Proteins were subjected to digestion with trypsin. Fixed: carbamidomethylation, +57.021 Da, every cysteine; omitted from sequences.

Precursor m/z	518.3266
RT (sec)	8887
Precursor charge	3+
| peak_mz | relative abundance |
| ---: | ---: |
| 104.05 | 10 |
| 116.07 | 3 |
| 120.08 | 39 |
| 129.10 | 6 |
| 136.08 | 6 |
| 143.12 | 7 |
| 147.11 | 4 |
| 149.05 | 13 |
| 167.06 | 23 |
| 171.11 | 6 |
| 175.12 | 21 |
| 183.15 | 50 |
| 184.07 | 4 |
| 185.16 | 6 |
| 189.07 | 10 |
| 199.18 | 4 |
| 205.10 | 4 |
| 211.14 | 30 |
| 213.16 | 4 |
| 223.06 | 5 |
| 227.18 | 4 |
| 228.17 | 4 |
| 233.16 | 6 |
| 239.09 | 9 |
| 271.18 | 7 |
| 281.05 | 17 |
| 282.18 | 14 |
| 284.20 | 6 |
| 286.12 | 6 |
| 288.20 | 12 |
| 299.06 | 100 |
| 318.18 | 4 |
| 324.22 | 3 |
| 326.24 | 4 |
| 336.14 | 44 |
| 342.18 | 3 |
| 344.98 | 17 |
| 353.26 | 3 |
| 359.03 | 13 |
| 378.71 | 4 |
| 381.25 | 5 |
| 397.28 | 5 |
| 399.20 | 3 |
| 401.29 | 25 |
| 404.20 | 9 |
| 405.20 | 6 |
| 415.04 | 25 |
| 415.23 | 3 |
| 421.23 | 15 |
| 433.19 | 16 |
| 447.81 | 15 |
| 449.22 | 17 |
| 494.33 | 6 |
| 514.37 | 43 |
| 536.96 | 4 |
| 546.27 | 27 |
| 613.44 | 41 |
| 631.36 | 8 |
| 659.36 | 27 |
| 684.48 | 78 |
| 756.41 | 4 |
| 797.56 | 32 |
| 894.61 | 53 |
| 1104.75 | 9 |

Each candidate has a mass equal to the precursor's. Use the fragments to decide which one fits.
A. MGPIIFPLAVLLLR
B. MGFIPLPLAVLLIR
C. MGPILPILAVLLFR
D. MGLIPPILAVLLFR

Selected: B, MGFIPLPLAVLLIR. Totals of matched b and y ions: 14 for A, 16 for B, 4 for C and 3 for D.

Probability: 99%
Annotation:
imm(M)	104.05
imm(F)	120.08
AV-CO internal	143.12
AV internal	171.11
y1	175.12
IP-CO internal	183.15
VL-CO internal	185.16
b2	189.07
LL-CO internal	199.18
GF internal	205.10
IP internal	211.14
VL internal	213.16
LL internal	227.18
y2-NH3	271.18
PLA internal	282.18
LAV internal	284.20
y2	288.20
GFI internal	318.18
VLL internal	326.24
b3	336.14
PLAV internal	381.25
LAVL internal	397.28
y3	401.29
GFIP internal	415.23
a4	421.23
y8²⁺	447.81
b4	449.22
PLAVL internal	494.33
y4	514.37
b5	546.27
y5	613.44
a6	631.36
b6	659.36
y6	684.48
b7	756.41
y7	797.56
y8	894.61
y10	1104.75